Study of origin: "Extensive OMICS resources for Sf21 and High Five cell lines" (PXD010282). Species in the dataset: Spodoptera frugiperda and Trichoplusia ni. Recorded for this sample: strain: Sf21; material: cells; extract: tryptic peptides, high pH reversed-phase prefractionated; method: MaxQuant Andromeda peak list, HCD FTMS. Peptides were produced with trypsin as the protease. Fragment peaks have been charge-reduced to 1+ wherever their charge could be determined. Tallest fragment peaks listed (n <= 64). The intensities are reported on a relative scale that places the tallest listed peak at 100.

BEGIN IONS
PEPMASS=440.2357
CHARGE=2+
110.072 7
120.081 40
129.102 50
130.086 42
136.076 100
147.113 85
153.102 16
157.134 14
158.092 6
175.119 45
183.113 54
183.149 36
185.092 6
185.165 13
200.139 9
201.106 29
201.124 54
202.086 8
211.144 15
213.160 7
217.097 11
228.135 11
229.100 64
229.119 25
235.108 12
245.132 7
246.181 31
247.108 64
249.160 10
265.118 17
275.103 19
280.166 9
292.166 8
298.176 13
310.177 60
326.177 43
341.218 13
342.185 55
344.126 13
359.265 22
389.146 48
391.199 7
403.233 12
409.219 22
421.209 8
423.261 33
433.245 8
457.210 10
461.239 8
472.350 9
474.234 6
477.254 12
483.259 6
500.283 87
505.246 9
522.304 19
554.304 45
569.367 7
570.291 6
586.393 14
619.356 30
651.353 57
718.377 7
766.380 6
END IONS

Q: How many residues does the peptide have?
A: It has 7 residues.

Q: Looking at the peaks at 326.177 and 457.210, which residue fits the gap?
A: Gap: 131.033 | Match: methionine (M) | Residue mass: 131.040

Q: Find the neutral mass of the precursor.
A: Applying (m/z − 1.00728) × 2 yields 878.457 Da.

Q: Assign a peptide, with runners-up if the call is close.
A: LDPMLYK (very strong)

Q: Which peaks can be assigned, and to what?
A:
m/z 136.076: Y immonium
m/z 147.113: y1
m/z 310.177: y2
m/z 651.353: y5
m/z 342.185: internal PML
m/z 201.124: a2
m/z 129.102: y1-H2O
m/z 554.304: y4
m/z 326.177: b3
m/z 130.086: y1-NH3
m/z 423.261: y3
m/z 229.119: b2
m/z 298.176: a3
m/z 344.126: internal DPM
m/z 457.210: b4
m/z 505.246: internal PMLY
m/z 292.166: y2-H2O
m/z 766.380: y6
m/z 570.291: b5

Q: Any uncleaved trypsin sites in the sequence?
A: Missed sites: 0.